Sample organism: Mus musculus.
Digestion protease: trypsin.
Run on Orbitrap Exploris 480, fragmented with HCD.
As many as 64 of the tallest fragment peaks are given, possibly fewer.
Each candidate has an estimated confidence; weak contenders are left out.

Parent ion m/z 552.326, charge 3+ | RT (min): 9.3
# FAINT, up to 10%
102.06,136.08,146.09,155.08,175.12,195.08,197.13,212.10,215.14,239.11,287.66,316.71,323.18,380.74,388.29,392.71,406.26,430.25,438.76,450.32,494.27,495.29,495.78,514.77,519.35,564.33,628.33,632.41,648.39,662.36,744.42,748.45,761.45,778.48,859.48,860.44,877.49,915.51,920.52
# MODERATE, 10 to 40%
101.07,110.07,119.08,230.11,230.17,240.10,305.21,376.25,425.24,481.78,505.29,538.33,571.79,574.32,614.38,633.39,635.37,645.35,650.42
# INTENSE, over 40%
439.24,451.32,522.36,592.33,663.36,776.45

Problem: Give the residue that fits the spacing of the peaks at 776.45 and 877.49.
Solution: For a gap of 101.04, the match is threonine (T), with residue mass 101.05.

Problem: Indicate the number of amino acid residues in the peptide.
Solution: 10 residues in total.

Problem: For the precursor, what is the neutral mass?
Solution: Take the m/z, subtract 1.00728, multiply what remains by 3, and you get 1653.956 Da.

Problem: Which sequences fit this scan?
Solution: [TMTpro]-AESALTQQAK[TMTpro]
Reliability: 99%

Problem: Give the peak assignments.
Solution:
m/z 101.07: Q immonium
m/z 102.06: E immonium
m/z 197.13: int LT-18
m/z 212.10: int TQ-18
m/z 215.14: int LT
m/z 230.11: int TQ
m/z 305.21: tag ion
m/z 376.25: b1
m/z 451.32: y1
m/z 505.29: b2
m/z 522.36: y2
m/z 564.33: a3
m/z 574.32: b3-18
m/z 592.33: b3
m/z 632.41: y3-18
m/z 633.39: y3-17
m/z 635.37: a4
m/z 645.35: b4-18
m/z 650.42: y3
m/z 663.36: b4
m/z 748.45: a5
m/z 761.45: y4-17
m/z 776.45: b5
m/z 778.48: y4
m/z 859.48: b6-18
m/z 877.49: b6

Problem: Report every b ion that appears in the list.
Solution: b1, b2, b3, b4, b5 and b6.